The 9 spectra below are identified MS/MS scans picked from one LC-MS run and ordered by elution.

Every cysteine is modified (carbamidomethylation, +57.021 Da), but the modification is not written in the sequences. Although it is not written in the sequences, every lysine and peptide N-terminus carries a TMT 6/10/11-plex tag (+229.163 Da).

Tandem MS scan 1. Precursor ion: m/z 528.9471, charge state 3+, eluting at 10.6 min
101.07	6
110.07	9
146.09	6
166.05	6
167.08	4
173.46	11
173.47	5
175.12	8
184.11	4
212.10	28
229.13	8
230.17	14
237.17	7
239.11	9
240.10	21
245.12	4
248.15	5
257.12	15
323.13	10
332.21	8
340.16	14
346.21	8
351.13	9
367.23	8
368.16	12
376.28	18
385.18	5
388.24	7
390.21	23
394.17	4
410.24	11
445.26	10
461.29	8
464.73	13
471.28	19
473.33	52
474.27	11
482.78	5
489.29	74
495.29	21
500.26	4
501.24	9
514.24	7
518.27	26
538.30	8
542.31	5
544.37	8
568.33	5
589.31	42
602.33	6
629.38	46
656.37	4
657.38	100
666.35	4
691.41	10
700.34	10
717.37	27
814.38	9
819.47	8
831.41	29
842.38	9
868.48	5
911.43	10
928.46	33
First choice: GTTPAPNQAQGASR
Certainty: 0.99
Identified fragments:
101.07  immonium Q
175.12  y1
184.11  int(PN-CO)
212.10  int(PN)
230.17  tag ion
245.12  y2-NH3
257.12  int(AQG)
340.16  int(PNQ)
385.18  int(QAQG)
388.24  b2
390.21  y4
461.29  a3
464.73  y9++
471.28  b3-H2O
489.29  b3
500.26  y10++
501.24  y5-NH3
518.27  y5
568.33  b4-H2O
589.31  y6
629.38  a5
657.38  b5
700.34  y7-NH3
717.37  y7
814.38  y8-NH3
831.41  y8
868.48  b7
911.43  y9-NH3
928.46  y9

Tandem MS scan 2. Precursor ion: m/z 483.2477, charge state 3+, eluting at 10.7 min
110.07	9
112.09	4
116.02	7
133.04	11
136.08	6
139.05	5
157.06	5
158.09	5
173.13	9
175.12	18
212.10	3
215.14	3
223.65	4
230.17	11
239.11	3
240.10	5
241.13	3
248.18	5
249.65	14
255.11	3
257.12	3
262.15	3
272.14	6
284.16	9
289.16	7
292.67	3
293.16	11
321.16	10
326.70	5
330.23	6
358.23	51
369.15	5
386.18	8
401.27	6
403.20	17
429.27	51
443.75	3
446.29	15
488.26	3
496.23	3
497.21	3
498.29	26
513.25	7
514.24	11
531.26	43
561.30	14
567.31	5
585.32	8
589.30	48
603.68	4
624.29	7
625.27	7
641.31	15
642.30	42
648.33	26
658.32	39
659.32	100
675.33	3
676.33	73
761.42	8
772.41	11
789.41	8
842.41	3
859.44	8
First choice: QACSIQQNNR
Certainty: 0.99
Identified fragments:
112.09  immonium R-NH3
133.04  immonium C(cam)
158.09  y1-NH3
175.12  y1
230.17  tag ion
257.12  int(QQ)
272.14  y2-NH3
289.16  y2
330.23  a1
358.23  b1
386.18  y3-NH3
401.27  a2
403.20  y3
429.27  b2
513.25  y4-H2O
514.24  y4-NH3
531.26  y4
561.30  a3
589.30  b3
642.30  y5-NH3
648.33  a4
658.32  b4-H2O
659.32  y5
676.33  b4
761.42  a5
772.41  y6
789.41  b5
842.41  y7-NH3
859.44  y7

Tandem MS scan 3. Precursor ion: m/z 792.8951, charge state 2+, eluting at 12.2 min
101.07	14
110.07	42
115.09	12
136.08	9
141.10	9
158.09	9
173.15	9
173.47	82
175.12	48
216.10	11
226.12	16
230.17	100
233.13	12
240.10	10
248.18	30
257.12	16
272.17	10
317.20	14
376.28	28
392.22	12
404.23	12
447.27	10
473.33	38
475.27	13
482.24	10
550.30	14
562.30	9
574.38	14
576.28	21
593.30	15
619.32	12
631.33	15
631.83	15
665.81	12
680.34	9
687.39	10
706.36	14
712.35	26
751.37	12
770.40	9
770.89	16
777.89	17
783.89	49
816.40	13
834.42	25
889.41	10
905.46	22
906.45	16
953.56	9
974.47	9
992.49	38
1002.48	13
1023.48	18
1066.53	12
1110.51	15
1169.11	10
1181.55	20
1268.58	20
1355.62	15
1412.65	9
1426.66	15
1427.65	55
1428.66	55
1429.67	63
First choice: SSASGSQASPYGTR
Certainty: 0.99
Identified fragments:
101.07  immonium Q
136.08  immonium Y
158.09  y1-NH3
175.12  y1
216.10  int(ASG)
230.17  tag ion
317.20  b1
404.23  b2
447.27  a3
475.27  b3
562.30  b4
576.28  y5-NH3
593.30  y5
619.32  b5
680.34  y6
706.36  b6
751.37  y7
783.89  precursor-H2O++
816.40  b7-H2O
834.42  b7
905.46  b8
974.47  b9-H2O
992.49  b9
1023.48  y10
1110.51  y11
1181.55  y12
1268.58  y13

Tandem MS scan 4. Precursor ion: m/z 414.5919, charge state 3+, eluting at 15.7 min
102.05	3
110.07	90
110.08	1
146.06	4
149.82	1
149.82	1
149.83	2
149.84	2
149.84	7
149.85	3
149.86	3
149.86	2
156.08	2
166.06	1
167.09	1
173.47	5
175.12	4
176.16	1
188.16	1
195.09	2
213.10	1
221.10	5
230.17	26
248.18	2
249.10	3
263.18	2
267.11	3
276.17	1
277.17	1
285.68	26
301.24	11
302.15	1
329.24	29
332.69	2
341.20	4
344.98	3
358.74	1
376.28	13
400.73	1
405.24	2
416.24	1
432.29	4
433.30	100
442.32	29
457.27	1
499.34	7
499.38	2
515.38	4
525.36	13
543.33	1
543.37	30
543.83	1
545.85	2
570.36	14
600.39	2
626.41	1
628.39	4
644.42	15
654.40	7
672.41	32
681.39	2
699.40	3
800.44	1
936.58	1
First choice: VLTEHGK
Certainty: 0.99
Identified fragments:
102.05  immonium E
110.07  immonium H
167.09  int(HG-CO)
195.09  int(HG)
230.17  tag ion
249.10  int(EH-H2O)
267.11  int(EH)
277.17  y3-NH3++
285.68  y3++
301.24  a1
329.24  b1
341.20  y4-H2O++
376.28  y1
400.73  y5++
405.24  b5++
433.30  y2
442.32  b2
457.27  y6++
515.38  a3
525.36  b3-H2O
543.37  b3
570.36  y3
644.42  a4
654.40  b4-H2O
672.41  b4
681.39  y4-H2O
699.40  y4
800.44  y5

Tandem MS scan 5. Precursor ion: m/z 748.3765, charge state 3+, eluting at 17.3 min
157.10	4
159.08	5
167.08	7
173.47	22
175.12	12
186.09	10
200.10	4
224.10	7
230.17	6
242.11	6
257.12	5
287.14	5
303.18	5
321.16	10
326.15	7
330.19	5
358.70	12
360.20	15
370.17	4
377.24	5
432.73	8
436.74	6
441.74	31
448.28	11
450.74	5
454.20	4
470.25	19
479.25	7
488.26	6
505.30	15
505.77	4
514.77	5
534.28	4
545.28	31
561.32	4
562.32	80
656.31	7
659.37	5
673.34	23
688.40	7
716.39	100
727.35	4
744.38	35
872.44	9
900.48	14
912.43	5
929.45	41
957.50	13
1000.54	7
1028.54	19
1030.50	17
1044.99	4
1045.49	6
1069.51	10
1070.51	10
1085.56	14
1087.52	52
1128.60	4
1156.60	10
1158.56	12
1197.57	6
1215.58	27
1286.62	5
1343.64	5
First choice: FAGGPGPSGAGAGTGQAQGQGQR
Certainty: 0.99
Identified fragments:
159.08  int(GT)
175.12  y1
186.09  int(GQ)
200.10  int(QA)
224.10  int(GPS-H2O)
230.17  tag ion
242.11  int(GPS)
257.12  int(GQA)
287.14  int(TGQ)
303.18  y2
360.20  y3
370.17  int(PSGAG)
377.24  b1
448.28  b2
470.25  y4-H2O
488.26  y4
505.30  b3
545.28  y5
562.32  b4
656.31  y6-NH3
659.37  b5
673.34  y6
688.40  a6
716.39  b6
727.35  y7-NH3
744.38  y7
872.44  y8
900.48  b8
912.43  y9-NH3
929.45  y9
957.50  b9
1000.54  a10
1028.54  b10
1030.50  y10
1069.51  y11-H2O
1070.51  y11-NH3
1085.56  b11
1087.52  y11
1128.60  a12
1156.60  b12
1158.56  y12
1197.57  y13-H2O
1215.58  y13
1286.62  y14
1343.64  y15

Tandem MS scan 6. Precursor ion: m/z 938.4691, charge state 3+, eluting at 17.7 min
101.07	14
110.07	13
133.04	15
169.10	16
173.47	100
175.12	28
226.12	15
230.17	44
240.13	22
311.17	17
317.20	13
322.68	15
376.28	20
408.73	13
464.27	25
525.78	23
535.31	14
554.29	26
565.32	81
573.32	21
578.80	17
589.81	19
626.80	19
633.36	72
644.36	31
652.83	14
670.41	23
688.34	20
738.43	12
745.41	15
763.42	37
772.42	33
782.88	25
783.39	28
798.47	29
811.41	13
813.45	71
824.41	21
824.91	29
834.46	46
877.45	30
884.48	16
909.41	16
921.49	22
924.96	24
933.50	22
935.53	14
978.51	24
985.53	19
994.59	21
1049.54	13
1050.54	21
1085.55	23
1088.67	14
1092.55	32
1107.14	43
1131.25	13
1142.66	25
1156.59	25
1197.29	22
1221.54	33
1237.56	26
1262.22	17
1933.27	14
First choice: ALGAQQHDGAGSAGNTVTAPM(+15.99)PCK
Certainty: 0.90
Identified fragments:
101.07  immonium Q
110.07  immonium H
133.04  immonium C(cam)
230.17  tag ion
376.28  y1
525.78  b8++
554.29  b9++
589.81  b10++
633.36  y3
652.83  b12-H2O++
670.41  b5
688.34  b13-H2O++
782.88  b15++
783.39  b15++ M+1
798.47  b6
813.45  y5-CH4SO
824.41  b16-H2O++
824.91  b16-H2O++ M+1
877.45  y5
884.48  y6-CH4SO
924.96  b18-NH3++
935.53  b7
985.53  y7-CH4SO
1049.54  y7

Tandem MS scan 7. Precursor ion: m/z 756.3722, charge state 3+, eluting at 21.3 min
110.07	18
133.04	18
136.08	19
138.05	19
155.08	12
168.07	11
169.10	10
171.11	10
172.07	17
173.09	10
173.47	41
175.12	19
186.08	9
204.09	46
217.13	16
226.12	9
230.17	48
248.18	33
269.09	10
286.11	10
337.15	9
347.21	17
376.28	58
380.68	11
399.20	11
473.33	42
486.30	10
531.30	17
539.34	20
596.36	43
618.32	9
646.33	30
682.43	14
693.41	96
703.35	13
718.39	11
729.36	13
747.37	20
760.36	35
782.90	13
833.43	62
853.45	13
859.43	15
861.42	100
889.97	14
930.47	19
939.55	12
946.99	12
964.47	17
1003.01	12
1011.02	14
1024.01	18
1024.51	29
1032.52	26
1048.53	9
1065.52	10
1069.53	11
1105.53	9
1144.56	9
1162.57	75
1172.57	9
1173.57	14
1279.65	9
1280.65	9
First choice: ETADTNPFPTSSTASPTASR
Certainty: 0.90
Identified fragments:
175.12  y1
230.17  tag ion
531.30  b3
618.32  y6
646.33  b4
729.36  b5-H2O
747.37  b5
833.43  a6
859.43  y9-H2O
861.42  b6
964.47  y10
1065.52  y11
1105.53  b8
1144.56  y12-H2O
1162.57  y12

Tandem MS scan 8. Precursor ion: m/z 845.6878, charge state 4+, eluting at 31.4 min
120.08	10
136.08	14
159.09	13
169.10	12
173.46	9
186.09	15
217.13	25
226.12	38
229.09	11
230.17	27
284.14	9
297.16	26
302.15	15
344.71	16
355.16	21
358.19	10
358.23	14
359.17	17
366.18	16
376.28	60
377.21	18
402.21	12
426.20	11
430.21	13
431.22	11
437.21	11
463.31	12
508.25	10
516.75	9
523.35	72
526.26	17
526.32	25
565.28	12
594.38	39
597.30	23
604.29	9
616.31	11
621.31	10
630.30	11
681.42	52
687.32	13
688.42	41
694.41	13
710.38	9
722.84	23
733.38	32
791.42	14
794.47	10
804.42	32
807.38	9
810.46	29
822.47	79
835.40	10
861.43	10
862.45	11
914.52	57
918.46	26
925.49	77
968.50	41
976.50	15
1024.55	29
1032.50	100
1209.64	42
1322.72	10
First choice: M(+15.99)PSTAAGGNPFGGAPAGASAAALGQVDESAFK
Certainty: 0.90
Identified fragments:
120.08  immonium F
169.10  int(AP)
186.09  int(GQ)
226.12  int(GAP)
229.09  int(GGN)
230.17  tag ion
297.16  int(GAPA)
302.15  int(PFG)
359.17  int(NPF)
376.28  y1
377.21  b1
430.21  int(PFGGA)
523.35  y2
594.38  y3
681.42  y4
733.38  b5
804.42  b6
810.46  y5
861.43  b7
918.46  b8
925.49  y6
968.50  b9-CH4SO
1024.55  y7
1032.50  b9
1209.64  y9
1322.72  y10

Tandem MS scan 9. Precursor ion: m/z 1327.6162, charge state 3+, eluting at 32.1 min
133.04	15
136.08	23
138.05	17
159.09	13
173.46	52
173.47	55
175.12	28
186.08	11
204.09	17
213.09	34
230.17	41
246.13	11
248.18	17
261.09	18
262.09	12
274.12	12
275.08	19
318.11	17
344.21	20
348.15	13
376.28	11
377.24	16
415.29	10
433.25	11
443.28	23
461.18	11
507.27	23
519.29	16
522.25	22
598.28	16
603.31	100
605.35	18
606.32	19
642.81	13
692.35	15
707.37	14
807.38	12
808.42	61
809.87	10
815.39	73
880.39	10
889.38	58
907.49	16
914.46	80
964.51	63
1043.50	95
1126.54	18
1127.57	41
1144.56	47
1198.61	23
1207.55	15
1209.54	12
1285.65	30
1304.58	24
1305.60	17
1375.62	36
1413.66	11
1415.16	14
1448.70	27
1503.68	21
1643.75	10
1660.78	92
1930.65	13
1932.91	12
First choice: NVCPDVETCAQNCIMEGIPDYSAYGVTTSGSSLR
Certainty: 0.90
Identified fragments:
133.04  immonium C(cam)
136.08  immonium Y
175.12  y1
213.09  int(PD)
230.17  tag ion
246.13  int(CI-CO)
261.09  int(ME)
262.09  int(TC)
274.12  int(CI)
275.08  int(NC)
318.11  int(MEG)
344.21  b1
415.29  a2
443.28  b2
461.18  int(TCAQ)
519.29  y5
603.31  b3
606.32  y6
707.37  y7
808.42  y8
815.39  b5
907.49  y9
914.46  b6
964.51  y10
1043.50  b7
1126.54  b8-H2O
1127.57  y11
1144.56  b8
1198.61  y12
1285.65  y13
1304.58  b9
1375.62  b10
1448.70  y14
1503.68  b11
1643.75  y16-NH3
1660.78  y16

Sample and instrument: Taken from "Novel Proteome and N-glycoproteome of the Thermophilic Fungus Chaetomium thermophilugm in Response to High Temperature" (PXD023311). The origin of the sample is Thermochaetoides thermophila. The study asks how the thermophilic fungus Chaetomium thermophilum adapts to high temperature. Mycelia grown for 3 days at the minimum, optimum and maximum growth temperatures (30, 50 and 55 °C) were compared by TMT-labelled quantitative proteomics and HILIC-enriched N-glycoproteomics. Experimental condition: strain: CGMCC 3.17990; material: mycelium; medium: CCM medium; time: 3 days growth; temperature: 30, 50 and 55 °C mixed in one TMT set; fraction: 4. Cleaved with trypsin. The measurements used Q Exactive Plus as the mass spectrometer and HCD for fragmentation.